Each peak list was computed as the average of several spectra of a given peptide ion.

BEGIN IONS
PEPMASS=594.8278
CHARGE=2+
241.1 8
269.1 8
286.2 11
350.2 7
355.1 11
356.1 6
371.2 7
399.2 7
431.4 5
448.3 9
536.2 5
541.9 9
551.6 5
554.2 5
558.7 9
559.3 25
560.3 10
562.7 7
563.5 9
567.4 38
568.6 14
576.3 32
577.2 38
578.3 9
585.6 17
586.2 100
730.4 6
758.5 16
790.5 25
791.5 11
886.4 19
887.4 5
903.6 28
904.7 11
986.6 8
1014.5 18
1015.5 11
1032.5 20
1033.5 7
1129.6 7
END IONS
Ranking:
* RELPVYQQR [99%]
Modified residues: none; Theoretical neutral mass: 1187.6411 Da; Share of listed intensity explained: 66%; Backbone bonds with an ion: 6 of 8; From protein: Probable pre-mRNA-splicing factor ATP-dependent RNA helicase prp43 (prp43, O42945); Organism: Schizosaccharomyces pombe
Annotation:
- 269.1: b2-NH3
- 286.2: b2
- 371.2: a3
- 399.2: b3
- 431.4: y3
- 567.4: a5
- 577.2: b5-H2O or y4-NH3
- 586.2: parent-H2O²⁺
- 730.4: a6
- 758.5: b6
- 790.5: y6
- 791.5: y6 M+1
- 886.4: b7
- 887.4: b7 M+1
- 903.6: y7
- 904.7: y7 M+1
- 986.6: a8
- 1014.5: b8
- 1015.5: b8 M+1
- 1032.5: y8
- 1033.5: y8 M+1

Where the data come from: Biological source: Schizosaccharomyces pombe. Frag. method: CID. Fragment tolerance: 0.5 m/z.